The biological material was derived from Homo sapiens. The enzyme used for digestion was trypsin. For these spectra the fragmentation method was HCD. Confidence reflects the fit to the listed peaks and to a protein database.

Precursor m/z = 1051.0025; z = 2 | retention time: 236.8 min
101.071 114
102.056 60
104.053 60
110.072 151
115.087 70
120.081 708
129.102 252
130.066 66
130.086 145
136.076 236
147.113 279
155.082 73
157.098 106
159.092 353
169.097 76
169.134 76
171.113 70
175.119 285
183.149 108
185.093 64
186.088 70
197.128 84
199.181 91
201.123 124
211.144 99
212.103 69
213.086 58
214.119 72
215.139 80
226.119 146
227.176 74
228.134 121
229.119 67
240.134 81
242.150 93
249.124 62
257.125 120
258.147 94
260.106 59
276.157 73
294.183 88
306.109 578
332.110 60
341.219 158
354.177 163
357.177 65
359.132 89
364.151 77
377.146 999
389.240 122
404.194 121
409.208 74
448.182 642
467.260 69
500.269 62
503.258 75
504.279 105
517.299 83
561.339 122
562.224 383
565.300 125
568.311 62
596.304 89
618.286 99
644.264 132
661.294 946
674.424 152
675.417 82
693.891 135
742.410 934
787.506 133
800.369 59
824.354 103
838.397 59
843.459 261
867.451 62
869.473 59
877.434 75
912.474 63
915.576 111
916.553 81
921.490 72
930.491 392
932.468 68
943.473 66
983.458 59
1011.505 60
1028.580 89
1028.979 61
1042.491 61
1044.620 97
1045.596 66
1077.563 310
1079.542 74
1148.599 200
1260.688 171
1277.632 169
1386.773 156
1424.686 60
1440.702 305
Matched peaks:
  147.113 y1 +K
  276.157 y2 +E
  389.240 y3 +L
  517.299 y4 +Q
  742.410 y6 +PQ
  843.459 y7 +T
  930.491 y8 +S
  1077.563 y9 +F
  1148.599 y10 +A
  1277.632 y11 +E
  1440.702 y12 +Y
  306.109 b2 +(+43.01)-DF
  377.146 b3 +A
  448.182 b4 +A
  562.224 b5 +N
  661.294 b6 +V
  824.354 b7 +Y
  129.102 y1-H2O
  130.086 y1-NH3
  258.147 y2-H2O
  500.269 y4-NH3
  912.474 y8-H2O
  359.132 b3-H2O
  644.264 b6-NH3
  1042.491 parent-NH3++
  186.088 internal-AN
  214.119 internal-NV
  226.119 internal-PQ
  242.150 internal-QL
  257.125 internal-QQ
  354.177 internal-PQQ
  364.151 internal-YEA
  404.194 internal-FAAN
  467.260 internal-PQQL
  596.304 internal-PQQLE
  101.071 imm. Q
  102.056 imm. E
  120.081 imm. F
  136.076 imm. Y
Peptide: (+43.01)-DFAANVYEAFSTPQQLEK
Conf.: almost certain
Competing matches: none in contention
Modified residues: carbamylation on the N-terminus
Chemical formula: C94H137N23O32
Calculated monoisotopic mass: 2099.9800 Da
Source protein: Peroxisomal biogenesis factor 3 (PEX3, P56589)
Location: 356-373
Protein's organism: Homo sapiens